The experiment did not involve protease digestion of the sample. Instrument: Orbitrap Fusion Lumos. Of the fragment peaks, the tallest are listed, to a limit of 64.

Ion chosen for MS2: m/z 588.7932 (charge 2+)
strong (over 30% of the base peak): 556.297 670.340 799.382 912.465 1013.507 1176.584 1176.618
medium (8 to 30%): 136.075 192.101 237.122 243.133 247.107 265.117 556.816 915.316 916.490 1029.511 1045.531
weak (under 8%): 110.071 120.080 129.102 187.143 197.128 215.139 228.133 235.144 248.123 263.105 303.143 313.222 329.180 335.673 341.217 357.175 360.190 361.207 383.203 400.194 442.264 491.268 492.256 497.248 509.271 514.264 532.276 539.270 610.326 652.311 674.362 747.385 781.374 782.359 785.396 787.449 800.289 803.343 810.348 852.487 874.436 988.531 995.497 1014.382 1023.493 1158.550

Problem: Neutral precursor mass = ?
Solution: It is 1175.572 Da, since (m/z − 1.00728) × 2 gives that value.

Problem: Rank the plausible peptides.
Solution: {"YTIENPRHF": "firm, 99%"}

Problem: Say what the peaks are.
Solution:
imm(H): 110.07
imm(F): 120.08
imm(Y): 136.08
internal-TI-CO: 187.14
internal-TI-H2O: 197.13
internal-TI: 215.14
a_2: 237.12
internal-IE: 243.13
b_2-H2O: 247.11
b_2: 265.12
y_2: 303.14
y_5++: 335.67
internal-IEN: 357.18
b_3-H2O: 360.19
y_6++: 400.19
b_8-H2O++: 497.25
y_4-NH3: 539.27
y_4: 556.30
y_5: 670.34
y_6-H2O: 781.37
y_6-NH3: 782.36
y_6: 799.38
b_7: 874.44
y_7: 912.47
y_8-H2O: 995.50
y_8: 1013.51